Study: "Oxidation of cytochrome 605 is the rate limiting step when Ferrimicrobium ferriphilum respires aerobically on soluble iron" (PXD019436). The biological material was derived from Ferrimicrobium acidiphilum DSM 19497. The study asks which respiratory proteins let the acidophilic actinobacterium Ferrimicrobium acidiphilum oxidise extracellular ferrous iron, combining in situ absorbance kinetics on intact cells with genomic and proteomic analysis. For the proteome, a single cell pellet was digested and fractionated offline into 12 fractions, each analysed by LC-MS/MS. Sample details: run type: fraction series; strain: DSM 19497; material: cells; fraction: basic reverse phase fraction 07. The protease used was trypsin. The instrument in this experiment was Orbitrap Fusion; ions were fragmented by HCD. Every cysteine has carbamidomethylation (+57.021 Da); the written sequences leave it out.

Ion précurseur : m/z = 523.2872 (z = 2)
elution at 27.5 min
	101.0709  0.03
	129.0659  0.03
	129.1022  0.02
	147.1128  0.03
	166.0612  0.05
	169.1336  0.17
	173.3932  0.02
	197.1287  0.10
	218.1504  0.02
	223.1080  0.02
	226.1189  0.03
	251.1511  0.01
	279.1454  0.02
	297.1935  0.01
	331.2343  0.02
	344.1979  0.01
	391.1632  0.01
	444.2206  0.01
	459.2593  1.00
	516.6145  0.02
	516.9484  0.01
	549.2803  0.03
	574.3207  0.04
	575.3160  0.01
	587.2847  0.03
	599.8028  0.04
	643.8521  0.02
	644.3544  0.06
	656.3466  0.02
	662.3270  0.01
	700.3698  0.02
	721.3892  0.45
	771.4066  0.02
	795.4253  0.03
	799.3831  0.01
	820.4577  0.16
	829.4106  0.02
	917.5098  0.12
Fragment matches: 147.1128 (y1 +K), 218.1504 (y2 +A), 331.2343 (y3 +I), 574.3207 (y5 +N(deam)Q), 721.3892 (y6 +F), 820.4577 (y7 +V), 917.5098 (y8 +P), 459.2593 (y8^2), 129.0659 (b2 +GA), 226.1189 (b3 +P), 587.2847 (b6 +VFN(deam)), 129.1022 (y1-H2O), 101.0709 (a2), 169.1336 (internal PV-CO), 197.1287 (internal PV), 344.1979 (internal PVF), 391.1632 (internal FN(deam)Q), 700.3698 (internal PVFN(deam)QI)
Peptide matches:
* GAPVFN(deam)QIAK (prob. 0.75)
* GAPVFNQ(deam)IAK (prob. 0.20)
The site of the modification is ambiguous.
Protein match: Protein translocase subunit SecD (secD, A0A0D8FXC6); Protein positions: 220-229